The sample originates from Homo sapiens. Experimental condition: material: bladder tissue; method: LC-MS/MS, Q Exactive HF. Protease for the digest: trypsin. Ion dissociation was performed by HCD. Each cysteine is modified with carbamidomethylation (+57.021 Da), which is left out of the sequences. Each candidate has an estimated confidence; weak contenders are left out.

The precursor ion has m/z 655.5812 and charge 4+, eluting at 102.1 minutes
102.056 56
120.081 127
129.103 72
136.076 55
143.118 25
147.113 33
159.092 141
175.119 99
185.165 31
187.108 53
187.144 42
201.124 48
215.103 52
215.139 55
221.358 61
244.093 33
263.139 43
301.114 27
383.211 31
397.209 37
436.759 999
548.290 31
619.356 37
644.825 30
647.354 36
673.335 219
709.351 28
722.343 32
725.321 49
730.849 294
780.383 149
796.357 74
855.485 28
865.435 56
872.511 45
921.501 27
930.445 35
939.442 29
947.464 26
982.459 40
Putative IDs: {"LTWFVNEGLVDGWDDPRFPTVR": "secure, 99%"}
Modified residues: none; Theoretical neutral mass: 2618.2918 Da; Precursor mass error: +1.5 ppm; Explained intensity: 81%; Protein: Bifunctional glutamate/proline--tRNA ligase (EPRS1, P07814); Location: 438-459; Species: Homo sapiens; Measured neutral mass: 2618.296 Da
Peaks accounted for: 175.119 = y1, 619.356 = y5, 872.511 = y7, 436.759 = y7^2, 644.825 = y10^2, 673.335 = y11^2, 730.849 = y12^2, 780.383 = y13^2, 865.435 = y15^2, 215.139 = b2, 548.290 = b4, 647.354 = b5, 947.464 = b8, 855.485 = y7-NH3, 722.343 = y12-NH3^2, 383.211 = b3-H2O, 187.144 = a2, 187.108 = internal VD-CO, 201.124 = internal TV, 215.103 = internal VD, 244.093 = internal NE, 301.114 = internal NEG, 102.056 = E immonium, 120.081 = F immonium, 159.092 = W immonium